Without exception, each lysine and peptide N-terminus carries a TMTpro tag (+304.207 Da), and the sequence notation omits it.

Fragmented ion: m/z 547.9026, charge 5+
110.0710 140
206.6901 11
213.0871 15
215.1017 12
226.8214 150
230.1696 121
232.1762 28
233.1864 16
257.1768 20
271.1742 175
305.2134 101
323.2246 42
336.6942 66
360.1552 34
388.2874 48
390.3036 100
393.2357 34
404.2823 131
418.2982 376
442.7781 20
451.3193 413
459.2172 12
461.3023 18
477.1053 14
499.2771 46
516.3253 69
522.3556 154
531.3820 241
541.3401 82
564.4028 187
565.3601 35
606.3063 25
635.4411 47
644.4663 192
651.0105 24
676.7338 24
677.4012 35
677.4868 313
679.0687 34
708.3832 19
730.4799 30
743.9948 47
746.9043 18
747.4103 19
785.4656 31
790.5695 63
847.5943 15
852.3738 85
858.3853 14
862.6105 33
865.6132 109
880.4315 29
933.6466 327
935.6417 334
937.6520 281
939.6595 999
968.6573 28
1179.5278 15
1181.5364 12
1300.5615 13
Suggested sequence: VHMLPDFVHFNHNAHIAK
Conf.: firm, 99%
Mods: only the fixed ones
Calculated mass: 2734.4775 Da
Precursor mass error: -0.3 ppm
Intensity explained: 25%
Bonds covered: 9 of 17
Observed mass: 2734.477 Da
Fragment assignments: 110.0710 is immonium H; 271.1742 is b2++; 305.2134 is intact tag; 336.6942 is b3++; 360.1552 is internal-PDF; 393.2357 is b4++; 404.2823 is b1+; 451.3193 is y1+; 499.2771 is b6++; 522.3556 is y2+; 541.3401 is b2+; 635.4411 is y3+; 651.0105 is y14+++; 746.9043 is y10++; 747.4103 is y10++ 13C; 785.4656 is b4+

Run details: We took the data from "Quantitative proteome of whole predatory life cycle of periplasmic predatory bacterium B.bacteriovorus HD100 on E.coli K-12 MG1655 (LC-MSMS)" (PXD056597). Species sampled: Bdellovibrio bacteriovorus HD100. Sample conditions: strain: HD100 and K-12 MG1655; material: cell pellet; genotype: wild type; medium: Ca/HEPES buffer. Digest: trypsin. Source instrument: Orbitrap Fusion Lumos.